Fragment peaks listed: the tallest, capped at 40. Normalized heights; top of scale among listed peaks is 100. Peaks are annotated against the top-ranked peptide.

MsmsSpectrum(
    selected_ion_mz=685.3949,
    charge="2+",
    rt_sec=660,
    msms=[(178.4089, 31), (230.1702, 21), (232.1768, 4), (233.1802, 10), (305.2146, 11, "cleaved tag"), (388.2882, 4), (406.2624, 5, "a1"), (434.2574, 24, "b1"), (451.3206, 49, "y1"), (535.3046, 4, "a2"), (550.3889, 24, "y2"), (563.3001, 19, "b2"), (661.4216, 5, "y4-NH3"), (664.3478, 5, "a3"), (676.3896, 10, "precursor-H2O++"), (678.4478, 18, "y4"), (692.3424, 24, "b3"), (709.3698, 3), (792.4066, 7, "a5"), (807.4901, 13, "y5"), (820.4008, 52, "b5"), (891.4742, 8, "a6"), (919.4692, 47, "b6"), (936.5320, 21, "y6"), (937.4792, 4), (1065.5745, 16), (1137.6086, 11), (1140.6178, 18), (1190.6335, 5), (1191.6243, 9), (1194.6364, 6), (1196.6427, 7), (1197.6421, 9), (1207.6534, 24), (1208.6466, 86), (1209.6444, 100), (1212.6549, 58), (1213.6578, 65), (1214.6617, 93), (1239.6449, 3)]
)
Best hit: [TMTpro]-EEEAGVK[TMTpro]
Certainty: 0.95
PTMs: a TMTpro tag on the N-terminus and a TMTpro tag on K7 | Molecular formula: C47[13C]14H102N10[15N]4O20 | Monoisotopic mass: 1368.7746 Da | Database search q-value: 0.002 | Neutral mass: 1368.775 Da | Residues whose order the peaks leave open: A4-G5

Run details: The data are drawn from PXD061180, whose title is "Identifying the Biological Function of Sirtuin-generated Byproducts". Sample organism: Homo sapiens. Recorded for this sample: strain: HCT116; material: cell lysate; extract: soluble fraction after 48-58 °C heat gradient; multiplexed treatments: water control, O-acetyl-ADP-ribose, ADP-ribose, nicotinamide, NAD, AMP (1 mM each). Proteins were cut into peptides with trypsin. Data were collected with HCD fragmentation on Orbitrap Fusion Lumos.